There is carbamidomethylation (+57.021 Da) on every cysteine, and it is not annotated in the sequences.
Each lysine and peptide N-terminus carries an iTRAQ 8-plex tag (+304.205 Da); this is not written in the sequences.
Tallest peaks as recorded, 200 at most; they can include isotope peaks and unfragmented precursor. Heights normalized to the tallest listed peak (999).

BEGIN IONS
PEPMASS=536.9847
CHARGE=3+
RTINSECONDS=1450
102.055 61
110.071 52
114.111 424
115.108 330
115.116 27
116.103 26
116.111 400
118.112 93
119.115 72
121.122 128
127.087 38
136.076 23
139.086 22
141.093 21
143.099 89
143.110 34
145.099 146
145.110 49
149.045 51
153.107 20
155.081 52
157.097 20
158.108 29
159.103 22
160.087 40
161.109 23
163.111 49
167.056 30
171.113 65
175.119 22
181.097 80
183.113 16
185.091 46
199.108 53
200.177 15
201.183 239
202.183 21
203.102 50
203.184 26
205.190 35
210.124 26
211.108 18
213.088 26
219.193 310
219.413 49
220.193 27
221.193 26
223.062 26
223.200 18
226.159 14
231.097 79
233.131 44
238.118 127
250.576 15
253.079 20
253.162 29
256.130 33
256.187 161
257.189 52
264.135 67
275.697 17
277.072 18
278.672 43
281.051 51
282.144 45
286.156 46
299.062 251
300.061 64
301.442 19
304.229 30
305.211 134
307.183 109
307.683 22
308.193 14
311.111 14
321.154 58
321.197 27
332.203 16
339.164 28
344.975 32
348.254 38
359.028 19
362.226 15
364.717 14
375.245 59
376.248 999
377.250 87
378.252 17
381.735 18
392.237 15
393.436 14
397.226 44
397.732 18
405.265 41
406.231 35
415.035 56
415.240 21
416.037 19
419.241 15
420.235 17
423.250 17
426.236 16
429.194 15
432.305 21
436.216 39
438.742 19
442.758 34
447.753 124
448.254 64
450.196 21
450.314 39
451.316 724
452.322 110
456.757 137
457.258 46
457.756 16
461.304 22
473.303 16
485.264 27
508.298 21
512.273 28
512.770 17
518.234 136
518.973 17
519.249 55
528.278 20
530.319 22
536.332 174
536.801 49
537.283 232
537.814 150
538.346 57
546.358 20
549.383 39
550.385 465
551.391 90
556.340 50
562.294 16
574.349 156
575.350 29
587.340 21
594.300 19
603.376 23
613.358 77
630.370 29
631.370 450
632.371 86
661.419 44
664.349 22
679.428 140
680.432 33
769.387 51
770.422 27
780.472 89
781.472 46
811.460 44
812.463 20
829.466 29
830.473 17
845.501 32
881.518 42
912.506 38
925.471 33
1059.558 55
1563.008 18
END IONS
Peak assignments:
y1	451.316
y1++	226.159
y2	550.385
y2++	275.697
y3	679.428
y4	780.472
y5	881.518
b1	376.248
b2	473.303
b3	574.349
b4	631.370
b6	829.466
b8	1059.558
y3-H2O	661.419
y4-H2O++	381.735
b3-H2O	556.340
b4-H2O	613.358
b6-H2O	811.460
b7-H2O	912.506
a1	348.254
a3	546.358
a4	603.376
GP-CO internal	127.087
GP internal	155.081
PT-CO internal	171.113
PT-H2O internal	181.097
TT-H2O internal	185.091
PT internal	199.108
TT internal	203.102
TE-H2O internal	213.088
TE internal	231.097
PTG-H2O internal	238.118
PTG internal	256.130
PTTE internal	429.194
Imm-E	102.055
whole tag	305.211
reporter	114.111
reporter	115.108
reporter	115.116
reporter	116.103
reporter	116.111
reporter	118.112
reporter	119.115
reporter	121.122
b1 iso1	377.250
b1 iso2	378.252
y1 iso1	452.322
y2 iso1	551.391
b3 iso1	575.350
b4 iso1	632.371
y3 iso1	680.432
y4 iso1	781.472
b6-H2O iso1	812.463
b6 iso1	830.473
Potential peptides:
- APTGPTTEVK [0.99]
Mods: only the fixed ones
Molecular formula: C57[13C]14H121N17[15N]2O22
Calculated monoisotopic mass: 1607.9344 Da
Protein's organism: Penaeus vannamei
Observed mass: 1607.932 Da
Order not shown by the fragments: none

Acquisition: Sample: Penaeus vannamei. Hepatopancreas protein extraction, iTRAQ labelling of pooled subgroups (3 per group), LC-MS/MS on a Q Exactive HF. The sample: material: hepatopancreas; treatment: white spot syndrome virus infection; time: 12 h post infection. The proteins underwent trypsin digestion. The spectra were recorded on Q Exactive HF.